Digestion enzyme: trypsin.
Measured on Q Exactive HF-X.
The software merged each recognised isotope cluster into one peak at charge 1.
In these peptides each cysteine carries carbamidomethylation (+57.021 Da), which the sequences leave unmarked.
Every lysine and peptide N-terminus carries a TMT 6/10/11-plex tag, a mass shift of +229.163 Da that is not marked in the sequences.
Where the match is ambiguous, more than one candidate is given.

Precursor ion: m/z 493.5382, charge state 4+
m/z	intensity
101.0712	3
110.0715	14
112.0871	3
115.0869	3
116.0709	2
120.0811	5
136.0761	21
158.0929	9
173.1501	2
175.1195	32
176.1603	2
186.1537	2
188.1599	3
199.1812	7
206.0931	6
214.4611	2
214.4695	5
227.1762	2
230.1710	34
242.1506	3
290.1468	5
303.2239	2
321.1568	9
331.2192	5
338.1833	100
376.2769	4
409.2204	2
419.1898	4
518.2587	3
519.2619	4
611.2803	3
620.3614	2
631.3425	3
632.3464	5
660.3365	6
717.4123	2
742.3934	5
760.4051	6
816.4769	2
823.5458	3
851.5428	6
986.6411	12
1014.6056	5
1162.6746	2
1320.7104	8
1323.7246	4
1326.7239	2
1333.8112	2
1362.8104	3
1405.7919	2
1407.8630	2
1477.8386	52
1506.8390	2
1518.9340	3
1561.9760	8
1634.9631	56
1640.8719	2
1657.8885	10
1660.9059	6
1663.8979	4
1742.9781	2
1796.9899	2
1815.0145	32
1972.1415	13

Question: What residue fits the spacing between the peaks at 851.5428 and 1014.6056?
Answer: Measured gap 163.0628 versus residue mass 163.0633: a match to tyrosine (Y).

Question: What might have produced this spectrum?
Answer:
- TYKYFKDYR, confident

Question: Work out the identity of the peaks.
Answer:
- immonium R-NH3, 112.0871
- immonium F, 120.0811
- immonium Y, 136.0761
- y1-NH3, 158.0929
- y1, 175.1195
- tag ion, 230.1710
- a1, 303.2239
- y2-NH3, 321.1568
- b1, 331.2192
- y2, 338.1833
- internal FKD, 620.3614
- a3, 823.5458
- b3, 851.5428
- b4, 1014.6056
- b6, 1518.9340